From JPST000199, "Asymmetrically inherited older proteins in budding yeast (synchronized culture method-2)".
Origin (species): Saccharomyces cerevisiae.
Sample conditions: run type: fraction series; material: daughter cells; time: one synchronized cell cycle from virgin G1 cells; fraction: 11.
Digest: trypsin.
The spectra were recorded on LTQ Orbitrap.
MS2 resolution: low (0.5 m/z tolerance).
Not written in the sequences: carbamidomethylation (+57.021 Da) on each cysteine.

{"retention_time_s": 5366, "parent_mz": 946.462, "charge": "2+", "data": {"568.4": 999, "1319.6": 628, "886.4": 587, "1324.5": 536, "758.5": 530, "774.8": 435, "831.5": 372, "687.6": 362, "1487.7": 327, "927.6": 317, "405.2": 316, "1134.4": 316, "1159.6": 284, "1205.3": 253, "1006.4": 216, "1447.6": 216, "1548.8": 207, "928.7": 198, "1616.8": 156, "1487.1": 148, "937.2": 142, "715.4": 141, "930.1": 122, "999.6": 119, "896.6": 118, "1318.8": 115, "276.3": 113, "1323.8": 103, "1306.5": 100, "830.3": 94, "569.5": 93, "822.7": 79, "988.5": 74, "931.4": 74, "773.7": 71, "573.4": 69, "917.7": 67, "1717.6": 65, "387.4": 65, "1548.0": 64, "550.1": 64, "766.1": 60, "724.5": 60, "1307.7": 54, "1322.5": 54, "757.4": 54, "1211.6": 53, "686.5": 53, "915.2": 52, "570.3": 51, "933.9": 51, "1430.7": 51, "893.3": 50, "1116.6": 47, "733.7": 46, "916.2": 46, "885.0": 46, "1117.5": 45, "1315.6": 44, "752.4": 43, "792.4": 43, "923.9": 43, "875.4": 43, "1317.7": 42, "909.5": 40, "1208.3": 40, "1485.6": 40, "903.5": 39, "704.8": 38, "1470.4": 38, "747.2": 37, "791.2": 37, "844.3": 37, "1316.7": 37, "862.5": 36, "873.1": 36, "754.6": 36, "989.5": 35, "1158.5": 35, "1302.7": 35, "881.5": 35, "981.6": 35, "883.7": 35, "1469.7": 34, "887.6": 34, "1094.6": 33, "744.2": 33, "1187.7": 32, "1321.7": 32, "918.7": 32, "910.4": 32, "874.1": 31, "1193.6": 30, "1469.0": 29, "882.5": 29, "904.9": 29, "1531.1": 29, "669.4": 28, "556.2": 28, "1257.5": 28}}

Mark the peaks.
687.6 y5
758.5 y6 +A
886.4 y7 +Q
999.6 y8 +I
1159.6 y9 +C
1319.6 y10 +C
1447.6 y11 +Q
724.5 y11^2+
1548.8 y12 +T
774.8 y12^2+
831.5 y13^2+ +I
573.4 b5
893.3 b7 +CC
1006.4 b8 +I
1134.4 b9 +Q
1205.3 b10 +A
1318.8 b11 +L
669.4 y5-H2O
981.6 y8-H2O
1302.7 y10-NH3
715.4 b6-H2O
875.4 b7-H2O
988.5 b8-H2O
1116.6 b9-H2O
937.2 p-H2O^2+
887.6 y7 13C

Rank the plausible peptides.
VMITQCCIQALYETR[Label:13C(6)]
Match confidence: 0.99

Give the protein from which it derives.
rRNA-processing protein UTP23 (UTP23, Q12339), residues 59 to 73.

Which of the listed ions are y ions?
y5, y6, y7, y8, y9, y10, y11, y12 and y13.

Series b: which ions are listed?
b5, b7, b8, b9, b10 and b11.

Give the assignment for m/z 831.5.
m/z 831.5 is assigned as y13^2+, that is, the last 13 residues (ITQCCIQALYETR), charge 2+.